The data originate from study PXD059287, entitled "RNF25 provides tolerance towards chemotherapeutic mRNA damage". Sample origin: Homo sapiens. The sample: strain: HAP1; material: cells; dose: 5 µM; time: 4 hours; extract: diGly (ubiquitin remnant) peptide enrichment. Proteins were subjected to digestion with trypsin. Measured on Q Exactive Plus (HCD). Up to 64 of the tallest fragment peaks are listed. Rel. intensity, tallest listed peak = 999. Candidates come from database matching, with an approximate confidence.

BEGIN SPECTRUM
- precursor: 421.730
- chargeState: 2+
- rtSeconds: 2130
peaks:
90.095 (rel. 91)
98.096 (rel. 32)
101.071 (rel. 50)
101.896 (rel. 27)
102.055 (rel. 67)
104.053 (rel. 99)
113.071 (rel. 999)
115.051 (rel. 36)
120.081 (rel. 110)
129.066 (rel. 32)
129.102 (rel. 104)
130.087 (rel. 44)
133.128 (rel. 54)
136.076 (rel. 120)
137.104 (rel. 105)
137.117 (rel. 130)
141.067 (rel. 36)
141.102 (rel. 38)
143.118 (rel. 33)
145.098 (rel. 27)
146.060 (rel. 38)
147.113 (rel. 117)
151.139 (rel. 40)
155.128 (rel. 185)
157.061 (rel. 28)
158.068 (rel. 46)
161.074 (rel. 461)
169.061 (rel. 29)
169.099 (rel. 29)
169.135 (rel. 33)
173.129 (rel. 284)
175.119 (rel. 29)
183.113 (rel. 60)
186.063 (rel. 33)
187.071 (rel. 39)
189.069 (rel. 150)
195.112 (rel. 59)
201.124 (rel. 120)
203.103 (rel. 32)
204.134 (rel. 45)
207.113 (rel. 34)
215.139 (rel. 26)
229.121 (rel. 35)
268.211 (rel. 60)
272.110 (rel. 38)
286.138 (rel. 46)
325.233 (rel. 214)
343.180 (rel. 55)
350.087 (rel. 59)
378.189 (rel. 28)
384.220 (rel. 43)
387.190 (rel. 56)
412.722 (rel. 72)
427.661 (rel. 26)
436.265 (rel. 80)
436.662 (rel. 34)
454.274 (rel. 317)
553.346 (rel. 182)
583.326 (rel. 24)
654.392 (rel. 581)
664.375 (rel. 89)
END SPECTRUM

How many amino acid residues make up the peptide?
8 residues in total.

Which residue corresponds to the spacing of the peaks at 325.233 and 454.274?
The interval measures 129.041 and matches glutamate (E), residue mass 129.043.

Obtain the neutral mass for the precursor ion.
841.445 Da; that is (m/z − 1.00728) times 2.

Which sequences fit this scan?
GMTVEGLK[Label:13C(6)15N(2)] [very strong]

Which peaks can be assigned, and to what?
654.39 y6, 161.07 a2, 454.27 y4, 173.13 int(TV-CO), 325.23 y3, 155.13 y1, 553.35 y5, 189.07 b2, 137.12 y1-H2O, 201.12 int(TV), 104.05 immonium M, 436.27 y4-H2O, 412.72 precursor-H2O++, 102.06 immonium E, 183.11 int(TV-H2O), 268.21 y2, 387.19 int(TVEG), 286.14 int(VEG), 384.22 y7-H2O++, 187.07 int(EG), 272.11 b3-H2O, 229.12 int(VE), 169.06 int(EG-H2O)